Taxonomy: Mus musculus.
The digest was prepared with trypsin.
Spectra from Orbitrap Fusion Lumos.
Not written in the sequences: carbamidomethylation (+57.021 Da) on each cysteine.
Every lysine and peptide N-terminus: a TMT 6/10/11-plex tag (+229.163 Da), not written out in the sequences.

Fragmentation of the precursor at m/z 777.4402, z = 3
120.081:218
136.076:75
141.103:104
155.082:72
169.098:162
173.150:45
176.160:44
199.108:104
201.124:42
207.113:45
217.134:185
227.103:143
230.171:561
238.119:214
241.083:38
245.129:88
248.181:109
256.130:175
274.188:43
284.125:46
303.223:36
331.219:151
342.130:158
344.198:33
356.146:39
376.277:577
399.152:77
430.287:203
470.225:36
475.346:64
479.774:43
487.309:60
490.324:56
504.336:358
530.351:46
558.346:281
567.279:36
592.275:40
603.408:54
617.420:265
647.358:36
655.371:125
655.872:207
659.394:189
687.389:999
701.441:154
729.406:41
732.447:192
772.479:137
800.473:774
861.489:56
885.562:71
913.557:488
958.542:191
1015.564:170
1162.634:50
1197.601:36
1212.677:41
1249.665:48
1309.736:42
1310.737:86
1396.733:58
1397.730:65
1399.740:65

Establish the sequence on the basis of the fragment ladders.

For precursor m/z 777.4402 and charge 3+: neutral mass 2329.299 Da.

The y ladder begins at 19.018 (water plus a proton) and is read from the C-terminus:
y1 376.277: +357.259 = K(+229.16)
y2 504.336: +128.059 = Q
y3 617.420: +113.084 = L/I
y4 732.447: +115.027 = D
y5 861.489: +129.042 = E
y6 958.542: +97.053 = P
y7 1015.564: +57.022 = G
y8 1162.634: +147.070 = F
y9 1249.665: +87.031 = S
Last y ion to MH+: 1080.64 = a stretch that the mass alone does not identify

Starting from a proton (1.007), the b series reads from the N-terminus:
b1 331.219: +330.212 = T with the terminal +229.16
b2 430.287: +99.068 = V
b3 558.346: +128.059 = Q
b4 687.389: +129.043 = E
b5 800.473: +113.084 = L/I
b6 913.557: +113.084 = L/I

Between the cleavages of b 913.557 and y 1249.665, by the precursor mass: 168.09 = a gap, perhaps A + P

These steps get as far as TVQELL(168.09 Da)SFGPEDLQK, leaving the gaps open. Any L could be I.

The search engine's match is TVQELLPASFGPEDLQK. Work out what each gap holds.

168.09 Da is PA, whose residues add up to 168.090.
Whole peptide: calculated 2329.294 Da, measured 2329.299.

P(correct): 99%
Assignments:
mz,ion
120.081,Imm-F
141.103,int(PA-CO)
155.082,int(GP)
169.098,int(PA)
199.108,int(PE-CO)
227.103,int(PE)
230.171,tag ion
238.119,int(PAS-H2O)
256.130,int(PAS)
284.125,int(GPE)
303.223,a1
331.219,b1
342.130,int(PED)
376.277,y1
399.152,int(GPED)
430.287,b2
479.774,y6²⁺
487.309,y2-NH3
504.336,y2
530.351,a3
558.346,b3
617.420,y3
659.394,a4
687.389,b4
732.447,y4
772.479,a5
800.473,b5
861.489,y5
885.562,a6
913.557,b6
958.542,y6
1015.564,y7
1162.634,y8
1249.665,y9
1399.740,y11-H2O